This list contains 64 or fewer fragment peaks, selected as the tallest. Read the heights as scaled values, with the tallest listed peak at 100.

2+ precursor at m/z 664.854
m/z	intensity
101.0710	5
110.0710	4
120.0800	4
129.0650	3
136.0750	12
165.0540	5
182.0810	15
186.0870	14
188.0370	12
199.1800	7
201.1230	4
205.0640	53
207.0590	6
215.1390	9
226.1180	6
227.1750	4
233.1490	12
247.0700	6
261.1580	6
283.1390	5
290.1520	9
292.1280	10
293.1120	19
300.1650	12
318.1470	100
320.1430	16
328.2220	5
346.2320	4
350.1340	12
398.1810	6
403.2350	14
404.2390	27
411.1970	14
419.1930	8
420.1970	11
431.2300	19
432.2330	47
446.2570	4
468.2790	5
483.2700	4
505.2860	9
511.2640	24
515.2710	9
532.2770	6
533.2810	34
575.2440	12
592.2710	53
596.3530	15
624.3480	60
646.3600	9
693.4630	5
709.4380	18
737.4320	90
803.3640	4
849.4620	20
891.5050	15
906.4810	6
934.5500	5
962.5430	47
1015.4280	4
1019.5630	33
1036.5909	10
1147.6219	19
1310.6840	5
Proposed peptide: LPYHLLPGAGQY (confidence 0.99)
Mods: none | Calculated monoisotopic mass: 1327.6925 Da | Share of listed intensity explained: 49% | Cleavages seen: 7 of 11 | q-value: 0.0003 | Source protein: Zinc finger and BTB domain-containing protein 3 (ZBTB3, Q9H5J0) | Protein positions: 421-432 | Stretches of unproven order: L1-H4, P7-G8
What each peak is: immonium Q at 101.0710 | immonium H at 110.0710 | immonium Y at 136.0750 | y1 at 182.0810 | int. GAG at 186.0870 | int. PGA at 226.1180 | int. PGAG at 283.1390 | y2-H2O at 292.1280 | y2-NH3 at 293.1120 | y3-NH3 at 350.1340 | int. PYH at 398.1810 | int. PGAGQ at 411.1970 | b8++ at 446.2570 | a4 at 483.2700 | b4 at 511.2640 | y6-NH3 at 575.2440 | y6 at 592.2710 | a5 at 596.3530 | b5 at 624.3480 | a6 at 709.4380 | b6 at 737.4320 | b8 at 891.5050 | a9 at 934.5500 | b9 at 962.5430 | b10 at 1019.5630 | b11 at 1147.6219

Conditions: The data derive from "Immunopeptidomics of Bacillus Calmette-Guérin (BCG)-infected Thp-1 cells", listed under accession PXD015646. The workflow contained no protease digestion step. The data come from Orbitrap Fusion Lumos.